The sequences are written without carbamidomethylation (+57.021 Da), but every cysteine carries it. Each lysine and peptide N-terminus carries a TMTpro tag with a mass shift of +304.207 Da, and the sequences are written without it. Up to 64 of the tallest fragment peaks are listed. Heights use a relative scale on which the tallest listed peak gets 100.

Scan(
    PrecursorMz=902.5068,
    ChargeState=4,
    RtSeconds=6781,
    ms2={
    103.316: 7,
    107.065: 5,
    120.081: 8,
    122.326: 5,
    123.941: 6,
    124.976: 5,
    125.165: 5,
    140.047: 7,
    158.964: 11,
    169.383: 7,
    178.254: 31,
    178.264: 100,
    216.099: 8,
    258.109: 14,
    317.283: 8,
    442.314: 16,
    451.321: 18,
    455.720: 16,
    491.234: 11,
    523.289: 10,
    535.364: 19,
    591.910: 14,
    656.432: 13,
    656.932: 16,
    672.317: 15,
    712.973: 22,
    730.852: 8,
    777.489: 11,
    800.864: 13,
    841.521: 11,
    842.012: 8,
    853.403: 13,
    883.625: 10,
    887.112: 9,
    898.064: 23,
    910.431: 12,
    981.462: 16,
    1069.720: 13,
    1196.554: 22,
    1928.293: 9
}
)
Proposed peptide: AM[Oxidation]SQDGASQFQEVILQELELSVKK (secure)
Elemental formula: C140[13C]21H267N33[15N]6O50S; Precursor error: +5.1 ppm; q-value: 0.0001; Protein's organism: Mus musculus
Explained peaks: y1 451.321, y2 883.625, y2^2+ 442.314, y4 1069.720, y4^2+ 535.364, y5^2+ 591.910, y6^2+ 656.432, y7^2+ 712.973, y8^2+ 777.489, y9^2+ 841.521, y10^2+ 898.064, b2 523.289, b5 853.403, b6 910.431, b7 981.462, b9 1196.554, SQ internal 216.099, QE internal 258.109, immonium F 120.081, y6^2+ 13C 656.932

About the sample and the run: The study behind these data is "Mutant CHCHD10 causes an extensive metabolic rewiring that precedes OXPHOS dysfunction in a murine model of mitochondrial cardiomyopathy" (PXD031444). The sample was prepared from Mus musculus. Conditions of this sample: material: heart. Proteolysis was carried out with trypsin. Acquired on Orbitrap Fusion Lumos with HCD.